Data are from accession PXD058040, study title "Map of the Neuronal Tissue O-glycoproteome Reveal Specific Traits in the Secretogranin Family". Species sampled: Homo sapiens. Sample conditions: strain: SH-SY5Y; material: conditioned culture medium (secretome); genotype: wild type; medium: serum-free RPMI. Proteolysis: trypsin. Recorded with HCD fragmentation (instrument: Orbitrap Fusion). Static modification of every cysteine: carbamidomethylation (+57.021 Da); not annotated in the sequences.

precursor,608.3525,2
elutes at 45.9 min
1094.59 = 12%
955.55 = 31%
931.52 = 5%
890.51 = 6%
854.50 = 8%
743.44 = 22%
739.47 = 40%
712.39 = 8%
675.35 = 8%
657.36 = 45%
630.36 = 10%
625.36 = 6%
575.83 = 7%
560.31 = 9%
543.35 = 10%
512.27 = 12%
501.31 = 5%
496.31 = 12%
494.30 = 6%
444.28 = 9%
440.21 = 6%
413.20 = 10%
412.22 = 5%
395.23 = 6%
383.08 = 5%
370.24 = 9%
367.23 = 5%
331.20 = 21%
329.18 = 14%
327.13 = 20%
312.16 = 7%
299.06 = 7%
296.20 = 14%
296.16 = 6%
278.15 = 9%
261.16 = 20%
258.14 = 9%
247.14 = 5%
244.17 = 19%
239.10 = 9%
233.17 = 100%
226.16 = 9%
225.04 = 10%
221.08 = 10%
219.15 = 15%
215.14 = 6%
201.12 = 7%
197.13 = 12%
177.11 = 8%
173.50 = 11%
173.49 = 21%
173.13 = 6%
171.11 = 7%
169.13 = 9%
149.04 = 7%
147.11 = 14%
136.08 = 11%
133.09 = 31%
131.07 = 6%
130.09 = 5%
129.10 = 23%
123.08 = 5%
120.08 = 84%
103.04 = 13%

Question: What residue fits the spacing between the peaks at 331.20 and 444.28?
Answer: For a gap of 113.08, the match is leucine or isoleucine (L/I), with residue mass 113.08.

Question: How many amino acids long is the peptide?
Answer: The peptide is 11 residues long.

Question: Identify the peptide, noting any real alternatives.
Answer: FITDPVVLSPK
Probability correct: 99%

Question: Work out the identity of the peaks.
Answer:
120.08: immonium F
129.10: y1-H2O
130.09: y1-NH3
147.11: y1
169.13: internal-PV-CO
173.13: internal-LS-CO
197.13: internal-PV
201.12: internal-LS
215.14: internal-IT
226.16: y2-H2O
233.17: a2
244.17: y2
261.16: b2
296.20: internal-PVV
312.16: internal-DPV
331.20: y3
370.24: y7 2+
413.20: internal-TDPV
444.28: y4
496.31: internal-PVVLS
543.35: y5
739.47: y7
854.50: y8
955.55: y9

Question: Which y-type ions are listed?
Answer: y1, y2, y3, y4, y5, y7, y8 and y9.

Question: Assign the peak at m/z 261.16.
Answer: m/z 261.16 is identified as b2, representing the first 2 residues (FI), charge 1+.